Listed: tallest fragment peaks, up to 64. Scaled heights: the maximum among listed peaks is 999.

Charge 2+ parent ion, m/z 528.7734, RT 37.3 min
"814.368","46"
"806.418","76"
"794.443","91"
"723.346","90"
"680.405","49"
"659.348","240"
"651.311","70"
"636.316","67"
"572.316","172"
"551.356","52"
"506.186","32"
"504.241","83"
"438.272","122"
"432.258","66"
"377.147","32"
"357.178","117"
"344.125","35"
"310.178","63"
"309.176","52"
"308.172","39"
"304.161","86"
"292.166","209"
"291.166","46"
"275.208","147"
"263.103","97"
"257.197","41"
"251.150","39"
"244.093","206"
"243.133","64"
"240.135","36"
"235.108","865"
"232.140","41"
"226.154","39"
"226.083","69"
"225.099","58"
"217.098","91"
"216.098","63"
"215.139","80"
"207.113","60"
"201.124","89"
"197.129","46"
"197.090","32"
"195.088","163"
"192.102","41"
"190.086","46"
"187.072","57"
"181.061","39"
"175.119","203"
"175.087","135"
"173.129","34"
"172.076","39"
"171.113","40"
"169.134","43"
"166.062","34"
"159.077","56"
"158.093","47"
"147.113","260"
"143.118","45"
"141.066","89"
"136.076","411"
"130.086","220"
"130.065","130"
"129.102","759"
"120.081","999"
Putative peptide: DFNEIYKK [0.99]
Modifications: none
Elemental formula: C49H73N11O15
Calculated monoisotopic mass: 1055.5288 Da
Mass error: +3.3 ppm
Cleavages seen: 6 of 7
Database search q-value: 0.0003
Taxon: Treponema denticola
Fragment annotation: immonium F 120.081; y1-H2O 129.102; y1-NH3 130.086; immonium Y 136.076; y1 147.113; int. EI-CO 215.139; int. NE-CO 216.098; int. NE-H2O 226.083; a2 235.108; int. EI 243.133; int. NE 244.093; y2-H2O 257.197; b2 263.103; y2 275.208; int. YK 292.166; int. NEI 357.178; b3 377.147; y3 438.272; b4 506.186; y4 551.356; y5 680.405; y6 794.443

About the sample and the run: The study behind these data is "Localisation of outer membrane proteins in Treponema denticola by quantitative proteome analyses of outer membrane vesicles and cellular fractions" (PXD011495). Species of origin: Treponema denticola ATCC 35405. Recorded for this sample: strain: ATCC 35405. Proteins were proteolysed with trypsin. Fragmentation was carried out by HCD, with Q Exactive as the instrument.